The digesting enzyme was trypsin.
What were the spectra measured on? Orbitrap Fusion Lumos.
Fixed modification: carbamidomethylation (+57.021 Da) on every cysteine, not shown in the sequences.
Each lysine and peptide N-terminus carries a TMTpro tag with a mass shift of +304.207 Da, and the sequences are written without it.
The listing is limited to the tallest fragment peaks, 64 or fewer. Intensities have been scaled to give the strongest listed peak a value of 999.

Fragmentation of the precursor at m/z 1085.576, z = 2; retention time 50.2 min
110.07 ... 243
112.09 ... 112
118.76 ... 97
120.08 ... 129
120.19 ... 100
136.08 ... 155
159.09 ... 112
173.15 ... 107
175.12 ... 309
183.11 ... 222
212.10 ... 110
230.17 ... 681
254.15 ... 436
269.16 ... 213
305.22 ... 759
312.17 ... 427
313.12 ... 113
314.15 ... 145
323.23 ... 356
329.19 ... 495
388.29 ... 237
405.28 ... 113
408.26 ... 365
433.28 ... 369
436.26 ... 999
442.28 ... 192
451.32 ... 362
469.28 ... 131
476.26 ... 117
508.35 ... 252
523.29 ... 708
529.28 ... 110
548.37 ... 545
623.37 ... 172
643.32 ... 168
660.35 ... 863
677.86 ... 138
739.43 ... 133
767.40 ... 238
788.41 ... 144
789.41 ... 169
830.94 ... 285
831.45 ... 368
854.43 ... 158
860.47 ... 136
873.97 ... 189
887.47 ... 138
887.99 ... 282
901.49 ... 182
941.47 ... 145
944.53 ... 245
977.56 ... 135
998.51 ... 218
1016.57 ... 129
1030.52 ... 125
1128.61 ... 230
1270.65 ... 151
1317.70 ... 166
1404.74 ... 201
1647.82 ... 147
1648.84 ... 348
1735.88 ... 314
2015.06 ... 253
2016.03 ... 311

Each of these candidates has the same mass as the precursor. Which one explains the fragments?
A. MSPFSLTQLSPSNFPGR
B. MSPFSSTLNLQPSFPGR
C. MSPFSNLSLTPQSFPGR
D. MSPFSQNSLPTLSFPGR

Answer: B (MSPFSSTLNLQPSFPGR). Totals of matched b and y ions: 8 for A, 13 for B, 9 for C and 8 for D.

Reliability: 0.99
What each peak is: y1 at 175.12; y3 at 329.19; y4 at 476.26; y6 at 660.35; y7 at 788.41; y8 at 901.49; y10 at 1128.61; y15 at 1647.82; b1 at 436.26; b2 at 523.29; b4 at 767.40; b5 at 854.43; b6 at 941.47; y3-NH3 at 312.17; y6-NH3 at 643.32; y9-NH3 at 998.51; a1 at 408.26; Imm-R-NH3 at 112.09; Imm-F at 120.08; whole tag at 305.22